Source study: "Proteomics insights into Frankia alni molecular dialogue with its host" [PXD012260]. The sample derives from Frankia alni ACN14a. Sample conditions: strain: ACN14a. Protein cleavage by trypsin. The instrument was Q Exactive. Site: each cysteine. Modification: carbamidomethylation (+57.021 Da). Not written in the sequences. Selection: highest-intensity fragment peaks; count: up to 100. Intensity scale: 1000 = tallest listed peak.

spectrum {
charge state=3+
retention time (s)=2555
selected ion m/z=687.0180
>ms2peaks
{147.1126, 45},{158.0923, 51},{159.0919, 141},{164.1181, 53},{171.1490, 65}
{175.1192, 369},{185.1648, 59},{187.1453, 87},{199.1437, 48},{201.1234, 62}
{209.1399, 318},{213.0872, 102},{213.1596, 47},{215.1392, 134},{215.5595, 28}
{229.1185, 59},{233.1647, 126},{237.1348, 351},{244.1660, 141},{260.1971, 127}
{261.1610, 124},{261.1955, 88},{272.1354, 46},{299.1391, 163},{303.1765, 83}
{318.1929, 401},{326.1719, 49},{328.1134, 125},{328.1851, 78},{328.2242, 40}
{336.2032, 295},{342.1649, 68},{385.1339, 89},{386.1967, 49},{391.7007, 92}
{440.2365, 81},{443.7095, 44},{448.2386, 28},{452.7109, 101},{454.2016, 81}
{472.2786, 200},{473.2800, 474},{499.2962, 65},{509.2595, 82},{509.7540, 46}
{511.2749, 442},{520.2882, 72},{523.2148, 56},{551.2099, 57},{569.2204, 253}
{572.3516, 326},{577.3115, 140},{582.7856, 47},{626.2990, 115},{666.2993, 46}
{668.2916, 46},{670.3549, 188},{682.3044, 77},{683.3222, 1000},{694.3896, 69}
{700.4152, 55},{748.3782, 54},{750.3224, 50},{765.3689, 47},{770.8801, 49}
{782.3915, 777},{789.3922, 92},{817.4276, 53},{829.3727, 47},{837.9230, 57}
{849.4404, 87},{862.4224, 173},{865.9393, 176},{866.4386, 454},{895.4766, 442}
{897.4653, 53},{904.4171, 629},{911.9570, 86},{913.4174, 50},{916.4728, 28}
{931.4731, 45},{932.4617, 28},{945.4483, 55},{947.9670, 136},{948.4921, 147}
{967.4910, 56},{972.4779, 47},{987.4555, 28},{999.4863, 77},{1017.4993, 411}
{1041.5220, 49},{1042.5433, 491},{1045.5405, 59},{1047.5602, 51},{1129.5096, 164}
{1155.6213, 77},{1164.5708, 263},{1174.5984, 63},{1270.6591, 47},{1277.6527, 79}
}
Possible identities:
1. HVVPSGPDDIFLVGDAHQR [0.99]
Modified residues: none; Elemental formula: C91H139N27O28; Precursor error: +1.9 ppm; Bond coverage: 15 of 18; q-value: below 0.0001; Organism: Frankia alni; Observed mass: 2058.032 Da; Residues whose order the peaks leave open: H1-V2, P4-S5, P7-D8
Peak assignments:
- 158.0923: y1-NH3
- 171.1490: int. VV-CO
- 175.1192: y1
- 185.1648: int. LV-CO
- 199.1437: int. VV
- 201.1234: int. DI-CO
- 209.1399: a2
- 213.0872: int. PD
- 213.1596: int. LV
- 229.1185: int. DI
- 233.1647: int. IF-CO
- 237.1348: b2
- 261.1610: int. IF
- 303.1765: y2
- 318.1929: b3-H2O
- 328.1134: int. PDD
- 336.2032: b3
- 342.1649: y6++
- 385.1339: int. GPDD
- 386.1967: b8-H2O++
- 391.7007: y7++
- 440.2365: y3
- 443.7095: b9-H2O++
- 448.2386: y8++
- 452.7109: b9++
- 509.2595: b10++
- 511.2749: y4
- 520.2882: b5
- 569.2204: int. PSGPDD
- 577.3115: b6
- 582.7856: b11++
- 626.2990: y5
- 666.2993: y6-NH3
- 683.3222: y6
- 765.3689: y7-NH3
- 782.3915: y7
- 789.3922: b8
- 862.4224: y16++
- 895.4766: y8
- 904.4171: b9
- 911.9570: y17++
- 999.4863: b10-H2O
- 1017.4993: b10
- 1042.5433: y9
- 1155.6213: y10
- 1164.5708: b11
- 1270.6591: y11
- 1277.6527: b12